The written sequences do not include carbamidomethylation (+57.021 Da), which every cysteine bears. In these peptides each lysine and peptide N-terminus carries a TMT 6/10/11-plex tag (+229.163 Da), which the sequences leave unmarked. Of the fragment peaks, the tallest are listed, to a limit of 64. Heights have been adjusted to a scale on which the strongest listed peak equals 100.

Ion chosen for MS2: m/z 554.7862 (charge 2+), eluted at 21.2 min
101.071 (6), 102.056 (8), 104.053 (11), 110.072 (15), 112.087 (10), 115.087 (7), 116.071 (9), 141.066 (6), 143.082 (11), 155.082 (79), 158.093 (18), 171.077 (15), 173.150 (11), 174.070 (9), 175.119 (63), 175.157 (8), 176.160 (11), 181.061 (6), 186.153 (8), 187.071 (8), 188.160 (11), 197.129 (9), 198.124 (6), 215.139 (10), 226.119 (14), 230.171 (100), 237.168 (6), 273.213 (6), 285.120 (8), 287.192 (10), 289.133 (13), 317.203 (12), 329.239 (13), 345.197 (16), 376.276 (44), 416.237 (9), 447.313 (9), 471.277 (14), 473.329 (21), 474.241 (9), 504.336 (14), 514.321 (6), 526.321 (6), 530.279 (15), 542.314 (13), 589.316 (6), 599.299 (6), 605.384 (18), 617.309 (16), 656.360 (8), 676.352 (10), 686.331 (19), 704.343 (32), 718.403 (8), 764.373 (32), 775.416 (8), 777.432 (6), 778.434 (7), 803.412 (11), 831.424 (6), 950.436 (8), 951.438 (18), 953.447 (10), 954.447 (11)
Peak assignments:
y1+ +R: 175.119
y7+: 764.373
b1+ +D: 345.197
b2+ +A: 416.237
b3+ +N: 530.279
b4+ +S: 617.309
b5+ +S: 704.343
b6+ +V: 803.412
y1-NH3+: 158.093
y2-NH3+: 289.133
b4-H2O+: 599.299
b5-H2O+: 686.331
a1+: 317.203
a4+: 589.316
a5+: 676.352
a6+: 775.416
immonium M: 104.053
immonium R-NH3: 112.087
tag ion: 230.171
Peptide call: DANSSVMR [very strong]
Modified residues: only the fixed ones
Formula: C41[13C]4H78N13[15N]O16S
Precursor error: +3.0 ppm
Bonds covered: 7 of 7
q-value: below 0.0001
Measured neutral mass: 1107.558 Da

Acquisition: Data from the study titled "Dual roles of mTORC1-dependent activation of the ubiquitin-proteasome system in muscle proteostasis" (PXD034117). The sample originates from Mus musculus. Experimental condition: material: skeletal muscle. The protease here was trypsin. The mass spectrometer was Q Exactive HF.